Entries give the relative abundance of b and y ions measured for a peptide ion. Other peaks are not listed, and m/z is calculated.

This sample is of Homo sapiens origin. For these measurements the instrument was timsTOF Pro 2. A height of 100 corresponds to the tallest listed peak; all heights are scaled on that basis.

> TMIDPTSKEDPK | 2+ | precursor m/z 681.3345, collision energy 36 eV
233.095 33 b2
244.166 39 y2
346.180 100 b3
488.235 100 y4
659.307 51 b6
703.362 40 y6
901.463 14 y8
1016.490 50 y9
1118.503 14 b10
1129.573 86 y10

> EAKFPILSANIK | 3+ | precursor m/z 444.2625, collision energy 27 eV
374.240 37 y3
445.277 52 y4
476.250 24 b4
532.309 100 y5
573.303 26 b5
645.393 83 y6
855.530 80 y8

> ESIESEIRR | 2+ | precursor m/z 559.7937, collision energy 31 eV
175.119 34 y1
217.082 83 b2
330.166 56 b3
331.220 39 y2
444.304 51 y3
459.209 55 b4
546.241 14 b5
573.347 18 y4
660.379 55 y5
675.283 35 b6
788.367 23 b7
789.421 100 y6
902.505 27 y7
944.468 35 b8
989.537 24 y8

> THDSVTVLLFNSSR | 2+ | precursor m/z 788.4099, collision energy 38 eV
354.141 100 b3
441.173 50 b4
463.226 14 y4
540.241 81 b5
610.294 49 y5
641.289 14 b6
723.378 38 y6
740.357 65 b7
836.462 78 y7
935.531 68 y8
1036.579 49 y9
1135.647 45 y10
1222.679 50 y11
1337.706 78 y12

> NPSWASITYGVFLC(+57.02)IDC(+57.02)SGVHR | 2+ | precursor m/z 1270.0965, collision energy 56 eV
830.357 43 y7
857.415 24 b8
1020.479 20 b9
1103.472 20 y9
1216.556 31 y10
1519.714 100 y13

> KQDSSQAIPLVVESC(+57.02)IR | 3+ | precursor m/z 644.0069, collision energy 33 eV
459.220 59 b4
535.266 47 y4
536.795 100 y9^2+
664.308 64 y5
745.348 45 b7
763.377 13 y6
858.432 32 b8
862.445 52 y7
1068.568 13 b10
1072.582 15 y9

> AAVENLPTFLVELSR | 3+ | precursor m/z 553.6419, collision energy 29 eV
242.150 69 b3
375.235 57 y3
485.235 31 b5
504.278 88 y4
531.303 62 y9^2+
598.320 47 b6
603.346 82 y5
716.430 39 y6
863.499 18 y7
943.488 100 b9
1061.599 65 y9

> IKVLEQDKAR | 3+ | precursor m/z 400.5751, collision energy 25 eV
242.186 7 b2
246.156 41 y2
309.172 43 y5^2+
341.255 36 b3
373.693 23 y6^2+
374.251 90 y3
430.235 54 y7^2+
479.769 100 y8^2+
489.278 51 y4
543.817 41 y9^2+
583.381 35 b5
617.337 39 y5
746.379 74 y6
859.463 33 y7
958.532 51 y8

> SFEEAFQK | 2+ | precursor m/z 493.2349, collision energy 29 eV
235.108 26 b2
275.171 18 y2
364.150 17 b3
422.240 89 y3
493.277 100 y4
622.320 89 y5
751.362 69 y6

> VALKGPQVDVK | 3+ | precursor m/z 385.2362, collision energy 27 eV
246.181 85 y2
361.208 22 y3
435.756 91 y8^2+
685.388 24 y6
742.409 100 y7